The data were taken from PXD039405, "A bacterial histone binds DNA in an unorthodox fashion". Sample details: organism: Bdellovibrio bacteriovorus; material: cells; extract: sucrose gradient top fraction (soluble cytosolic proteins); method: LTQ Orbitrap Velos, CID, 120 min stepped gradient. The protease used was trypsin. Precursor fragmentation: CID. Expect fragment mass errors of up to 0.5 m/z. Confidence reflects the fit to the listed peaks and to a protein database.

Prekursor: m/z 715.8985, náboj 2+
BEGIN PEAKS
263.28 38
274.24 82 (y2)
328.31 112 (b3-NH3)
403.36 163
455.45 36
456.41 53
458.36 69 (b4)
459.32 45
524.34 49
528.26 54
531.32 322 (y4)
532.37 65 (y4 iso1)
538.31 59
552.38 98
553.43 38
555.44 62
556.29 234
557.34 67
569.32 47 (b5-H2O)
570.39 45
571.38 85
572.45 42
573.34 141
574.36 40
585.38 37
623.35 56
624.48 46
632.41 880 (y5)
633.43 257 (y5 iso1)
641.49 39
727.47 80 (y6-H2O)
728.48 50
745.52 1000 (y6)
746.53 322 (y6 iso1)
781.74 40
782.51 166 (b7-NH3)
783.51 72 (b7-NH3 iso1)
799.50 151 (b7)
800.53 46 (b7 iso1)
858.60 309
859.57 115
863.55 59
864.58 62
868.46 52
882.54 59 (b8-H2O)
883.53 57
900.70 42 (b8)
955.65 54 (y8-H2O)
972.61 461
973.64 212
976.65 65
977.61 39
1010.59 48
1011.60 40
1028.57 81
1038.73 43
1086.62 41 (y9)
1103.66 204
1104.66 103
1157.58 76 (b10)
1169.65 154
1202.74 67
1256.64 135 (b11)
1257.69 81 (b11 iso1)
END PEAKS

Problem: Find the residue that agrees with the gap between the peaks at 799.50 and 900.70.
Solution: The gap equals 101.20 and corresponds to threonine (T), which has a residue mass of 101.05.

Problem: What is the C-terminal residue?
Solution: Arginine [R].

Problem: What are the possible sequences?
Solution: TKDIEVLTEQVR (98%)